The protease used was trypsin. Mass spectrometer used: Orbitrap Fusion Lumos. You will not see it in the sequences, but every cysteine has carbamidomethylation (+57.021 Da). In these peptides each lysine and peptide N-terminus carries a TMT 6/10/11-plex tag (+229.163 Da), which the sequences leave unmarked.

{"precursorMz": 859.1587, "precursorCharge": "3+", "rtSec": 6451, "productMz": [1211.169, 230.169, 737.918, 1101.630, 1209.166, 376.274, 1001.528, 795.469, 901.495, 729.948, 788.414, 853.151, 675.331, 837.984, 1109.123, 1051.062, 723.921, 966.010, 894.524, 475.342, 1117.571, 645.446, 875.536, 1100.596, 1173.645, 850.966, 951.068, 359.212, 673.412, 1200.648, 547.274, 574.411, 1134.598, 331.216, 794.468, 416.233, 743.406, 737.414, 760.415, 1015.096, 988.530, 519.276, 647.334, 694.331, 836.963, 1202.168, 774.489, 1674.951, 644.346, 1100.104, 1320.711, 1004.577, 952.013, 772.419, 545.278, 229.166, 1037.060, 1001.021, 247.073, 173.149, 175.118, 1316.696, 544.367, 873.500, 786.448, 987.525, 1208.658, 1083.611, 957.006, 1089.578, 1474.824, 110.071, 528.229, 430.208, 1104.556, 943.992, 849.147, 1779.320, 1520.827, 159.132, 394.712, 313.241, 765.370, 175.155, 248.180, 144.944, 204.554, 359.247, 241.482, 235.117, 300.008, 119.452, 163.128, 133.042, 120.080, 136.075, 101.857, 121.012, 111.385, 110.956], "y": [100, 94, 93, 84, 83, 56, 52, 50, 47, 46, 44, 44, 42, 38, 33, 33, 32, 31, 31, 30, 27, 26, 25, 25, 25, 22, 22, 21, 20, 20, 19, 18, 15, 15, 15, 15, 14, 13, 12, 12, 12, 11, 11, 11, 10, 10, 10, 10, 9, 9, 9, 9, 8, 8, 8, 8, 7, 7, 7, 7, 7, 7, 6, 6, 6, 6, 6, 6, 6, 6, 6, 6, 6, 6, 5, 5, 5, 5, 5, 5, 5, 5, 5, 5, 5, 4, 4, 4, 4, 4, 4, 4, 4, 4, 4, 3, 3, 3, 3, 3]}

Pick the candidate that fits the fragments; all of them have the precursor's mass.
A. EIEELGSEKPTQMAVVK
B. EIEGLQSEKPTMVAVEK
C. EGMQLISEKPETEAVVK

(C)

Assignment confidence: confident
Labelled peaks:
cleaved tag	230.169
a_1	331.216
b_1	359.212
y_1-NH3	359.247
y_1	376.274
b_2	416.233
internal GMQL	430.208
y_2	475.342
a_3	519.276
internal PETEA	528.229
b_3	547.274
y_3	574.411
y_4	645.446
a_4	647.334
b_4	675.331
y_9^2	729.948
b_9^2	737.918
a_5	760.415
y_5	774.489
b_10^2	786.448
b_5	788.414
y_10^2	794.468
y_11^2	837.984
b_11^2	850.966
precursor-H2O^3	853.151
a_6	873.500
y_6	875.536
y_12^2	894.524
b_6	901.495
y_13^2	951.068
b_13-H2O^2	957.006
b_13^2	966.010
b_7	988.530
b_14^2	1001.528
y_7	1004.577
y_14^2	1015.096
b_15^2	1051.062
y_8-H2O	1083.611
a_8	1089.578
b_16^2	1100.596
y_8	1101.630
y_16^2	1109.123
b_8	1117.571
b_9	1474.824
y_11	1674.951